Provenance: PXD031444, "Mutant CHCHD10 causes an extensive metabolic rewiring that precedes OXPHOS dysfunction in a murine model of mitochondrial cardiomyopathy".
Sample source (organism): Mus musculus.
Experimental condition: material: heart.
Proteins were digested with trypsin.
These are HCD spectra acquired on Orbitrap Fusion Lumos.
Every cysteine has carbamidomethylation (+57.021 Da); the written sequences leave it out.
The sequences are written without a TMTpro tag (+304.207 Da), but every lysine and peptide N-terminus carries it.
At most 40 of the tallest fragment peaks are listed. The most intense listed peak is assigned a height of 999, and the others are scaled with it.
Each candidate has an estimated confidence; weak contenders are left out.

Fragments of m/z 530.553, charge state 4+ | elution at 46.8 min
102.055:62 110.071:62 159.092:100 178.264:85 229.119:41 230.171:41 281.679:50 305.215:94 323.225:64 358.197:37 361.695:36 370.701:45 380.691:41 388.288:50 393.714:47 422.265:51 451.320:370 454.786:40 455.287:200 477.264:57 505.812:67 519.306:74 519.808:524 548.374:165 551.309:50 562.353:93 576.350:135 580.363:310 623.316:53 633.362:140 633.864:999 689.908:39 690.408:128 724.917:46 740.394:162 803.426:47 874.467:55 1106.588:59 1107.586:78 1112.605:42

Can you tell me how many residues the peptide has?
The peptide has 10 residues.

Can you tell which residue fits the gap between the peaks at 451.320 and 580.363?
They sit 129.043 apart, and that matches glutamate (E) (residue mass 129.043).

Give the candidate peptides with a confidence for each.
GDKELDLCEK (99%)

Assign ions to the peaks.
b6^2 = 633.864; b4^2 = 519.808; y1 = 451.320; y2 = 580.363; b3^2 = 455.287; y3 = 740.394; b5^2 = 576.350; b7^2 = 690.408; whole tag = 305.215; y2-H2O = 562.353; imm. E = 102.055; b2 = 477.264; y2-H2O^2 = 281.679; y3^2 = 370.701; int. LD = 229.119; y3-H2O^2 = 361.695

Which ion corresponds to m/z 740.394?
That peak, m/z 740.394, is y3: the last 3 residues (CEK), charge 1+.

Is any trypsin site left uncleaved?
The number of missed sites is 1: after K3.

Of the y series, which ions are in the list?
y1, y2 and y3.